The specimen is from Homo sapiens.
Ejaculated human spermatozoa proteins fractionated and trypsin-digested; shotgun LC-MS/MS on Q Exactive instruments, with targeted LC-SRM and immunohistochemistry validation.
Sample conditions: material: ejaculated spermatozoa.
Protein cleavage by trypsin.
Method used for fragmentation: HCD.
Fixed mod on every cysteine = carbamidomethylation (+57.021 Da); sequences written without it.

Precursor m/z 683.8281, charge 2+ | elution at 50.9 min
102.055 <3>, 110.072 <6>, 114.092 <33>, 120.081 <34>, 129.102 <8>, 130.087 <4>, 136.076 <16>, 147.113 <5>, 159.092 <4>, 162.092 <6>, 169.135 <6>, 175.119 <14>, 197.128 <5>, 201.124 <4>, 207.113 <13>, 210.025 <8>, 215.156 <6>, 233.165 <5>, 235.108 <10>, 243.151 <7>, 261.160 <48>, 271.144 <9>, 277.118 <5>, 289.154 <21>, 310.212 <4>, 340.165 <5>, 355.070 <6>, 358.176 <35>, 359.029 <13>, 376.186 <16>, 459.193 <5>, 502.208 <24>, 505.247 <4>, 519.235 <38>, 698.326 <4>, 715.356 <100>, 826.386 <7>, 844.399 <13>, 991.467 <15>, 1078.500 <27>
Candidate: [Acetyl]-VFSFEPVPSCR, probability 99%
Matched intensity: 75% | Backbone bonds with an ion: 6 of 10 | Taxon: Homo sapiens | Precursor neutral mass: 1365.642 Da | Residues whose order the peaks leave open: V1-F2, P6-V7, P8-C10
Matched peaks: 175.119 = y1, 519.235 = y4, 715.356 = y6, 844.399 = y7, 991.467 = y8, 1078.500 = y9, 289.154 = b2, 376.186 = b3, 502.208 = y4-NH3, 698.326 = y6-NH3, 826.386 = y7-H2O, 271.144 = b2-H2O, 505.247 = b4-H2O, 114.092 = a1, 261.160 = a2, 169.135 = int PV-CO, 197.128 = int PV, 207.113 = int FS-CO, 235.108 = int FS, 277.118 = int FE, 102.055 = imm(E), 120.081 = imm(F)